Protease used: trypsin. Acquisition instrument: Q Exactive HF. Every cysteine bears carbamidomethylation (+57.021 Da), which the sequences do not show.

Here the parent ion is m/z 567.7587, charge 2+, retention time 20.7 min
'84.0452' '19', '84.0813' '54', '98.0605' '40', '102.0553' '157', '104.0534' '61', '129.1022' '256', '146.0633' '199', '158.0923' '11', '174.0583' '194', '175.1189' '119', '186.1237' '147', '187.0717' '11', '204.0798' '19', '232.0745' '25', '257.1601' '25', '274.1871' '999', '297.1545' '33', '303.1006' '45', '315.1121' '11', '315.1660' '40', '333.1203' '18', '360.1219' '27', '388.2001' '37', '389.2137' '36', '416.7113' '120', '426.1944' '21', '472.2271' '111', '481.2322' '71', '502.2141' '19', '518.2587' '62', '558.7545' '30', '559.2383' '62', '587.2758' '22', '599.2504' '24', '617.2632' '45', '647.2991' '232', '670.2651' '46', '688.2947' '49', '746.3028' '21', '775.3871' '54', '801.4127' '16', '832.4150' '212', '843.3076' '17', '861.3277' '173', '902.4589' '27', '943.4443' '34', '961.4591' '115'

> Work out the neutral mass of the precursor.
Using (m/z − 1.00728) × 2, the mass is 1133.503 Da.

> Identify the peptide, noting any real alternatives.
[Acetyl]-MEGKEEDVR
Reliability: firm

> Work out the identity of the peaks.
- y(1)+, 175.1189
- y(2)+, 274.1871
- y(3)+, 389.2137
- y(4)+, 518.2587
- y(5)+, 647.2991
- y(6)+, 775.3871
- y(6)++, 388.2001
- y(7)+, 832.4150
- y(7)++, 416.7113
- y(8)+, 961.4591
- y(8)++, 481.2322
- b(1)+, 174.0583
- b(2)+, 303.1006
- b(3)+, 360.1219
- b(5)+, 617.2632
- b(6)+, 746.3028
- b(7)+, 861.3277
- y(1)-NH3+, 158.0923
- y(2)-NH3+, 257.1601
- y(8)-H2O+, 943.4443
- y(8)-H2O++, 472.2271
- b(5)-H2O+, 599.2504
- a(1)+, 146.0633
- precursor-H2O++, 558.7545
- int(GK), 186.1237
- int(EG), 187.0717
- int(EGK-H2O), 297.1545
- int(EGK), 315.1660
- int(KEED), 502.2141
- imm(E-H2O), 84.0452
- imm(K-NH3), 84.0813
- imm(E), 102.0553
- imm(M), 104.0534

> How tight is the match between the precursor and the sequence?
The calculated m/z is 567.7584, so the error is +0.5 ppm.

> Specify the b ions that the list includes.
b1, b2, b3, b5, b6 and b7.

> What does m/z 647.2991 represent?
The peak at m/z 647.2991 comes from y(5)+, that is, the last 5 residues (EEDVR), charge 1+.

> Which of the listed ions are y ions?
y1, y2, y3, y4, y5, y6, y7 and y8.